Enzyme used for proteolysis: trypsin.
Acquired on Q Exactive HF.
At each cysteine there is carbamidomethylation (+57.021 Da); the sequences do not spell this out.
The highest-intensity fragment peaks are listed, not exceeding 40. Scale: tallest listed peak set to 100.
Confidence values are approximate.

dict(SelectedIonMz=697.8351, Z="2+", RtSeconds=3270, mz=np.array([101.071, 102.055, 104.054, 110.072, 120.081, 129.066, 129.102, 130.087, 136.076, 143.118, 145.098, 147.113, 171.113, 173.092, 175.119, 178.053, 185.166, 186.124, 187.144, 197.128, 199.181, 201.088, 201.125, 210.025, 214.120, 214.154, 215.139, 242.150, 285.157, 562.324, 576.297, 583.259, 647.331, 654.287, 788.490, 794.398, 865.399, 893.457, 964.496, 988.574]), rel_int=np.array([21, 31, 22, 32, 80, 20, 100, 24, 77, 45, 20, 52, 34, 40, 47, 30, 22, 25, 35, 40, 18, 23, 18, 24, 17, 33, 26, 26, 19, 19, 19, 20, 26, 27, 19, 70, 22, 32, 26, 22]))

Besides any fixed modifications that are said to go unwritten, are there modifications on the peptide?
No.

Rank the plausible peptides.
TAEEAVFAAQMAR (prob. 0.90)

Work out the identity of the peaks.
120.081: imm F | 794.398: y7+ | 175.119: y1+ | 173.092: b2+ | 893.457: y8+ | 102.055: imm E | 647.331: y6+ | 964.496: y9+ | 104.054: imm M | 101.071: imm Q | 145.098: a2+ | 576.297: y5+